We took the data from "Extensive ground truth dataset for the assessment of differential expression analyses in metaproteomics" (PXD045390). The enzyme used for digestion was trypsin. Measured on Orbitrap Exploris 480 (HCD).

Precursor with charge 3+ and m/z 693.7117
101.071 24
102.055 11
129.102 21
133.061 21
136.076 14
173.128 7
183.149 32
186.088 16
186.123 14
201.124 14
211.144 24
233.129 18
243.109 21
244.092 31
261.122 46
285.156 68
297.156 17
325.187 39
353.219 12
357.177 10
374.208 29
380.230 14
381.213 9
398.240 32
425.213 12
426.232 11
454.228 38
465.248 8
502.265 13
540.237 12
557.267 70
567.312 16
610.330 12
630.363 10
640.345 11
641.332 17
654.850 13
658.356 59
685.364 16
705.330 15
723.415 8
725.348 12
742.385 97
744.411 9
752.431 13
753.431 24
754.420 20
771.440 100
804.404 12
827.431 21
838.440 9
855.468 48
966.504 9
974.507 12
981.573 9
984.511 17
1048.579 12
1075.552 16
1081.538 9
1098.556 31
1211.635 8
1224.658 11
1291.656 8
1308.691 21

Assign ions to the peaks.
133.061 (y(2) +GG); 261.122 (y(3) +Q); 557.267 (y(6) +PAQ); 685.364 (y(7) +K); 742.385 (y(8) +G); 855.468 (y(9) +L); 984.511 (y(10) +E); 1098.556 (y(11) +N); 1211.635 (y(12) +L); 1308.691 (y(13) +P); 654.850 (y(13)++); 186.088 (b(2) +QG); 285.156 (b(3) +V); 398.240 (b(4) +L); 658.356 (b(6) +PY); 771.440 (b(7) +L); 981.573 (b(9) +PL); 1224.658 (b(11) +NE); 243.109 (y(3)-H2O); 244.092 (y(3)-NH3); 540.237 (y(6)-NH3); 838.440 (y(9)-NH3); 966.504 (y(10)-H2O); 1291.656 (y(13)-NH3); 380.230 (b(4)-H2O); 381.213 (b(4)-NH3); 640.345 (b(6)-H2O); 641.332 (b(6)-NH3); 753.431 (b(7)-H2O); 754.420 (b(7)-NH3); 101.071 (a(1)); 630.363 (a(6)); 183.149 (internal LP-CO); 186.123 (internal GK); 211.144 (internal LP); 297.156 (internal PAQ); 325.187 (internal PLN); 357.177 (internal LNE); 374.208 (internal LPY); 425.213 (internal PAQQ); 454.228 (internal PLNE); 567.312 (internal PLNEL); 102.055 (imm. E); 136.076 (imm. Y)

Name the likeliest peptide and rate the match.
QGVLPYLPLNELGKPAQQGG [99%]

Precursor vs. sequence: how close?
Referenced to the computed m/z of 693.7126, the error is -1.3 ppm.

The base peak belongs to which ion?
m/z 771.440 is labelled b(7), which refers to the first 7 residues (QGVLPYL), charge 1+.